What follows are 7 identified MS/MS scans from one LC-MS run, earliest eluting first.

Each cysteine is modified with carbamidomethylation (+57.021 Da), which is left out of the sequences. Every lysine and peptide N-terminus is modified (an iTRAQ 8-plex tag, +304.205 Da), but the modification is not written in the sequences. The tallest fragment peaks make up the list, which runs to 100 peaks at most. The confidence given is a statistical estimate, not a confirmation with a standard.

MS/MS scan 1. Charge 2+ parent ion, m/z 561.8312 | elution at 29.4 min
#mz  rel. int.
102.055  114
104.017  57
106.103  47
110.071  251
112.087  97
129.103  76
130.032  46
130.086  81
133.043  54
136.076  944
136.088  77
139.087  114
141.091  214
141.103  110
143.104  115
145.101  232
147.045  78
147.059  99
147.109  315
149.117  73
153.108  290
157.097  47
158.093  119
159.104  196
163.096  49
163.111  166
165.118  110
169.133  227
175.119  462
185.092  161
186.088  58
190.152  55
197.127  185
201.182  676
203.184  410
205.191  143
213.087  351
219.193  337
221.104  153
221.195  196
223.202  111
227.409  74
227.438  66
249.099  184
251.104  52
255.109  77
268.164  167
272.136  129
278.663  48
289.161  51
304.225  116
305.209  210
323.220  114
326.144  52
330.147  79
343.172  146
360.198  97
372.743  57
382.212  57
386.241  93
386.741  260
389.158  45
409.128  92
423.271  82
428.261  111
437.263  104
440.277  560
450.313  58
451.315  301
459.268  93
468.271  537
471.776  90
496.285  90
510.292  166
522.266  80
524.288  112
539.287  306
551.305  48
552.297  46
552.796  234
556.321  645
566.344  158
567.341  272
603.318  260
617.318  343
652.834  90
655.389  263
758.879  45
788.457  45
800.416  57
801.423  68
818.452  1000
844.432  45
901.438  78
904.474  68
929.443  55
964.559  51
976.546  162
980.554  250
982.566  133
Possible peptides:
1. YVPVANR, 98%
Calculated monoisotopic mass: 1121.6500 Da | Matched intensity: 29% | Cleavages seen: 6 of 6 | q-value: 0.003 | Neutral mass: 1121.648 Da
Explained peaks: 112.087 immonium R-NH3 | 136.076 immonium Y | 158.093 y1-NH3 | 175.119 y1 | 268.164 internal PVA | 272.136 y2-NH3 | 278.663 y5 2+ | 289.161 y2 | 343.172 y3-NH3 | 360.198 y3 | 440.277 a1 | 459.268 y4 | 468.271 b1 | 539.287 y5-NH3 | 556.321 y5 | 567.341 b2 | 655.389 y6

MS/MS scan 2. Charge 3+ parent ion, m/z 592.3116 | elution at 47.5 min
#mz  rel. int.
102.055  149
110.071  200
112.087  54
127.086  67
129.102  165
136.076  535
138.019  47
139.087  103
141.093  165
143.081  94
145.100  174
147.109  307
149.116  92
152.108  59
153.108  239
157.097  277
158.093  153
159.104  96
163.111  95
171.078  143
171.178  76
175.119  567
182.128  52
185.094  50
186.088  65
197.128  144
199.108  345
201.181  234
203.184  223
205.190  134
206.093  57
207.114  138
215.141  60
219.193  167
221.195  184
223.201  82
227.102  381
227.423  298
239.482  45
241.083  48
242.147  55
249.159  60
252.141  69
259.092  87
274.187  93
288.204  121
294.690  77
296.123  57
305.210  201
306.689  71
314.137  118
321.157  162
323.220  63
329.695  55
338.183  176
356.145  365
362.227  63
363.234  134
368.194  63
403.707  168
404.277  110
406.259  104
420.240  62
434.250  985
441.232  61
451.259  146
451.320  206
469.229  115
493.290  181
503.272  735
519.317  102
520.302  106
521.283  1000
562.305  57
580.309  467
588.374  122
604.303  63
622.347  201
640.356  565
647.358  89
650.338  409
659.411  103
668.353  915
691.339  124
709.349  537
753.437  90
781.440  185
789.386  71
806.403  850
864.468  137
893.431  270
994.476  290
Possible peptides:
1. ESFLTSPEELYR, 99%
Calculated monoisotopic mass: 1773.9092 Da | Matched intensity: 64% | Cleavages seen: 11 of 11 | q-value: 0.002 | Neutral mass: 1773.913 Da
Explained peaks: 102.055 immonium E | 112.087 immonium R-NH3 | 136.076 immonium Y | 158.093 y1-NH3 | 175.119 y1 | 199.108 internal PE-CO | 227.102 internal PE | 241.083 internal EE-H2O | 259.092 internal EE | 305.210 whole tag | 321.157 y2-NH3 | 338.183 y2 | 356.145 internal PEE | 403.707 y6 2+ | 406.259 a1 | 434.250 b1 | 451.259 y3 | 469.229 internal PEEL | 493.290 a2 | 503.272 b2-H2O | 521.283 b2 | 562.305 y4-H2O | 580.309 y4 | 640.356 a3 | 650.338 b3-H2O | 668.353 b3 | 691.339 y5-H2O | 709.349 y5 | 753.437 a4 | 781.440 b4 | 789.386 y6-NH3 | 806.403 y6 | 864.468 b5-H2O | 893.431 y7 | 994.476 y8

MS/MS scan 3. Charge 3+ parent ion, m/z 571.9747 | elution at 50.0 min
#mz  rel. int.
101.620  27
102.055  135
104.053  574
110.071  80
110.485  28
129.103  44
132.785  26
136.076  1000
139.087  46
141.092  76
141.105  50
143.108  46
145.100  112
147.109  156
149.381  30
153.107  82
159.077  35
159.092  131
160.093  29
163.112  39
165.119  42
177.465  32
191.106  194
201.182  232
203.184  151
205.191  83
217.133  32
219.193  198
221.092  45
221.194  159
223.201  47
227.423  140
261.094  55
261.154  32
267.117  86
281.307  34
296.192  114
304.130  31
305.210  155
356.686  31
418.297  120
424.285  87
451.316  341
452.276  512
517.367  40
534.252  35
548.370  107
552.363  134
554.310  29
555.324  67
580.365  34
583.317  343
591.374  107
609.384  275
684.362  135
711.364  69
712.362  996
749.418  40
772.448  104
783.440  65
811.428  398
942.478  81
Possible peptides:
1. FMEVMYGTK, 99%
Calculated monoisotopic mass: 1712.9091 Da | Matched intensity: 65% | Cleavages seen: 8 of 8 | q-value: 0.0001 | Neutral mass: 1712.902 Da
Explained peaks: 102.055 immonium E | 104.053 immonium M | 136.076 immonium Y | 159.077 internal GT | 221.092 internal YG | 296.192 y3-H2O 2+ | 305.210 whole tag | 424.285 a1 | 451.316 y1 | 452.276 b1 | 552.363 y2 | 555.324 a2 | 583.317 b2 | 591.374 y3-H2O | 609.384 y3 | 684.362 a3 | 712.362 b3 | 772.448 y4 | 783.440 a4 | 811.428 b4 | 942.478 b5

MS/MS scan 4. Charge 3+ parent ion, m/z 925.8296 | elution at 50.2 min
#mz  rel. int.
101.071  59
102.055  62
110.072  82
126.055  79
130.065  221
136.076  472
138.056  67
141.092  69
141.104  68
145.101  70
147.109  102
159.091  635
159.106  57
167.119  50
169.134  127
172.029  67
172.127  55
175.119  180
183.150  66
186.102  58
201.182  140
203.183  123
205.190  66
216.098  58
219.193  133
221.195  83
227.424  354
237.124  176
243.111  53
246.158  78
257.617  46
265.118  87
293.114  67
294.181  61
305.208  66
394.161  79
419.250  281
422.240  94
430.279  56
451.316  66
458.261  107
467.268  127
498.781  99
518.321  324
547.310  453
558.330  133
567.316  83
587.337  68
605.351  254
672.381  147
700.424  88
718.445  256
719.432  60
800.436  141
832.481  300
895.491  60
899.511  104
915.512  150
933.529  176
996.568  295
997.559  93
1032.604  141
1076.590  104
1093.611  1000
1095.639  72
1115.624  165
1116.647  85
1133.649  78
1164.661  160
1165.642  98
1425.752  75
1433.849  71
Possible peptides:
1. NVSINTVTYEWAPPVQNQALAR, 99%
Calculated monoisotopic mass: 2774.4658 Da | Matched intensity: 69% | Cleavages seen: 19 of 21 | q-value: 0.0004 | Neutral mass: 2774.467 Da
Explained peaks: 101.071 immonium Q | 102.055 immonium E | 136.076 immonium Y | 159.091 immonium W | 175.119 y1 | 216.098 internal NT | 237.124 internal TY-CO | 243.111 internal QN | 246.158 y2 | 265.118 internal TY | 293.114 internal YE | 294.181 internal PPV | 394.161 internal TYE | 419.250 b1 | 422.240 internal PPVQ | 430.279 y4 | 498.781 y9 2+ | 518.321 b2 | 547.310 y10 2+ | 558.330 y5 | 587.337 b3-H2O | 605.351 b3 | 672.381 y6 | 700.424 b4-H2O | 718.445 b4 | 800.436 y7 | 832.481 b5 | 899.511 y8 | 915.512 b6-H2O | 933.529 b6 | 996.568 y9 | 1032.604 b7 | 1076.590 y10-NH3 | 1093.611 y10 | 1115.624 b8-H2O | 1133.649 b8 | 1164.661 y11 | 1425.752 b10

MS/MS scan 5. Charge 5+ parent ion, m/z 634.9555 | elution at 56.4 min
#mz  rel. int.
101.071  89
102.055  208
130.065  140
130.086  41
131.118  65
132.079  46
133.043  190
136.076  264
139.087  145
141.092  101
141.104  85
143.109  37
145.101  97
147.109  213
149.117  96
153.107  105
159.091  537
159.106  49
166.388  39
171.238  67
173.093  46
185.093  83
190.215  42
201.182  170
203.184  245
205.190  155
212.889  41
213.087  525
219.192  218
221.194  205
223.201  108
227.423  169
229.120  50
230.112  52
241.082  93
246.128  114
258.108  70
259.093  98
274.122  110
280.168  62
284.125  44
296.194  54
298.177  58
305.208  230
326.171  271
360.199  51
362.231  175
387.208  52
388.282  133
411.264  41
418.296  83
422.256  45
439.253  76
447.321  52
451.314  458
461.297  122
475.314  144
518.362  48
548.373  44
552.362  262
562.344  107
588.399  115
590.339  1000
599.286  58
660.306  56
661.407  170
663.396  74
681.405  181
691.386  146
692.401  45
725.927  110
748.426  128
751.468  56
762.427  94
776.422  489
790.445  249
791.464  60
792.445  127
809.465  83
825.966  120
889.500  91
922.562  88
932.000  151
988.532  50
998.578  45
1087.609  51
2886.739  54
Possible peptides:
1. GLDWIKEEAPDILCLQETK, 99%
Calculated monoisotopic mass: 3169.7461 Da | Matched intensity: 61% | Cleavages seen: 15 of 18 | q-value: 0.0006 | Neutral mass: 3169.741 Da
Explained peaks: 101.071 immonium Q | 102.055 immonium E | 133.043 immonium C(cam) | 159.091 immonium W | 185.093 internal PD-CO | 213.087 internal PD | 230.112 internal QE-CO | 241.082 internal EE-H2O | 258.108 internal QE | 259.093 internal EE | 274.122 internal LC | 305.208 whole tag | 326.171 internal PDI | 362.231 b1 | 439.253 internal PDIL | 447.321 a2 | 451.314 y1 | 475.314 b2 | 552.362 y2 | 562.344 a3 | 590.339 b3 | 661.407 b6 2+ | 663.396 y3-H2O | 681.405 y3 | 691.386 internal KEE | 725.927 b7 2+ | 748.426 a4 | 762.427 internal KEEA | 776.422 b4 | 790.445 b8 2+ | 792.445 y4-NH3 | 809.465 y4 | 825.966 b9 2+ | 889.500 b5 | 932.000 b11 2+ | 988.532 b12 2+

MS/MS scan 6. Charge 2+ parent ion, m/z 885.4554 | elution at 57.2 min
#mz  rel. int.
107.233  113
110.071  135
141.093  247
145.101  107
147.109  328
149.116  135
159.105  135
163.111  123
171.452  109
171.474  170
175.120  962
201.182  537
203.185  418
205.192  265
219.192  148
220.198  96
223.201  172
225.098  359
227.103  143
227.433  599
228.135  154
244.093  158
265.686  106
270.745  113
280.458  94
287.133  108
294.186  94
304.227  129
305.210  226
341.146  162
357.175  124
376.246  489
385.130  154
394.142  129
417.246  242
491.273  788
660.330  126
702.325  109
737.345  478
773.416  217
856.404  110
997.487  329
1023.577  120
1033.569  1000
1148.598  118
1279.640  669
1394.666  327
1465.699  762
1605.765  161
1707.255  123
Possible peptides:
1. ADMDFLLNELER, 99%
Calculated monoisotopic mass: 1768.8972 Da | Matched intensity: 49% | Cleavages seen: 8 of 11 | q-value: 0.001 | Neutral mass: 1768.896 Da
Explained peaks: 175.120 y1 | 228.135 internal LN | 244.093 internal NE | 287.133 y2-NH3 | 357.175 internal LNE | 376.246 b1 | 394.142 internal MDF | 417.246 y3 | 491.273 b2 | 660.330 y5 | 737.345 b4 | 773.416 y6 | 997.487 b6 | 1033.569 y8 | 1148.598 y9 | 1279.640 y10 | 1394.666 y11

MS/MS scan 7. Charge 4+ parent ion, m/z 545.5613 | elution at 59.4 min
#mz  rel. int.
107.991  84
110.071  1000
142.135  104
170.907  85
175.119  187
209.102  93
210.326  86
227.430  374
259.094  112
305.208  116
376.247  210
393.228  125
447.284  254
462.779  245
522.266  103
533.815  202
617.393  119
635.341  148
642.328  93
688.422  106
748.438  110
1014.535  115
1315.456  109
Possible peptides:
1. AAVAAVHAAVHELLEFAR, 99%
Calculated monoisotopic mass: 2178.2216 Da | Matched intensity: 72% | Cleavages seen: 12 of 17 | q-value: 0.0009 | Neutral mass: 2178.216 Da
Explained peaks: 110.071 immonium H | 175.119 y1 | 209.102 internal HA | 376.247 b1 | 393.228 y3 | 447.284 b2 | 462.779 b7 2+ | 522.266 y4 | 533.815 b9 2+ | 617.393 b4 | 635.341 y5 | 688.422 b5 | 748.438 y6 | 1014.535 y8

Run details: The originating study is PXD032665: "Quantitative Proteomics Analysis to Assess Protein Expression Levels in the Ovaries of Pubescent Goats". Sampled organism(s): Capra hircus. The sample: strain: Anhui white goat; material: ovary; itraq mix: prepubertal and pubertal ovaries. enzyme=trypsin. What were the spectra measured on? Q Exactive HF.